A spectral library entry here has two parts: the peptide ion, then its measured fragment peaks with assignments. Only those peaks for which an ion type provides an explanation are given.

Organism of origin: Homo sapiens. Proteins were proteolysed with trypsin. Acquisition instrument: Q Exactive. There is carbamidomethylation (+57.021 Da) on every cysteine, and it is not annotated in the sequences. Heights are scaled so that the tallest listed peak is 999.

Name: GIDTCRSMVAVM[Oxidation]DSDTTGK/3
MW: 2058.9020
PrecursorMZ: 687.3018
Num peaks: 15
147.1124 88 y1
204.1345 90 y2
406.2285 95 y4
608.2933 259 y6
723.3178 402 y7
806.3542 260 y8-CH4SO
828.3592 120 y15-H2O^2+
870.3450 772 y8
879.3810 397 y16-NH3^2+
905.4263 503 y9-CH4SO
969.4266 782 y9
976.4630 337 y10-CH4SO
1040.4557 999 y10
1075.5297 79 y11-CH4SO
1139.5171 489 y11
How sure: highly likely, 90%